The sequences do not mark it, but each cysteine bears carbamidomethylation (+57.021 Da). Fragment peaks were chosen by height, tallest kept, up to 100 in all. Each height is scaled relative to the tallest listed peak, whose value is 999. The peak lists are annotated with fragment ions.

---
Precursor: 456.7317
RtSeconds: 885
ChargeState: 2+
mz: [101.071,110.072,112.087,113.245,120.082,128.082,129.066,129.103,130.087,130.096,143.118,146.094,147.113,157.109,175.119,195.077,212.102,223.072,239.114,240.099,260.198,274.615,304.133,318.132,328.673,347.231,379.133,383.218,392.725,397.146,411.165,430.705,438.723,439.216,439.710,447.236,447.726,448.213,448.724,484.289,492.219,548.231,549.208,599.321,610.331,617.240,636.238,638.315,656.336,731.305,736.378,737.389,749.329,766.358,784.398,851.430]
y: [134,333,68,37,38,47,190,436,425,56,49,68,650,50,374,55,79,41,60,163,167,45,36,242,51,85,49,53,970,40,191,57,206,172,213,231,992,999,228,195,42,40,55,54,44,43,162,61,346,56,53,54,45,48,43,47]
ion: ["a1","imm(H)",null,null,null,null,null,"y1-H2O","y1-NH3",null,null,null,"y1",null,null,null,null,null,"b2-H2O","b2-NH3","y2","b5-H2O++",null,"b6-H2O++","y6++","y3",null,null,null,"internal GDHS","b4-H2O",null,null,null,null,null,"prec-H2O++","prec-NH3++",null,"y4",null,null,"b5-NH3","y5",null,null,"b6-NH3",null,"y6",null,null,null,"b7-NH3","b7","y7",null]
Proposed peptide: QQGDHSLK
Posterior probability: 99%
Runners-up: none in contention
Mods: none
Mass error: +3.0 ppm
Cleavages seen: 7 of 7
Protein: Splicing factor 3B subunit 2 (SF3B2, Q13435)
Organism: Homo sapiens
Precursor neutral mass: 911.449 Da
Order not fixed by the main ion series: none

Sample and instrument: The sample derives from Homo sapiens. Digested with trypsin. Which fragmentation method? HCD.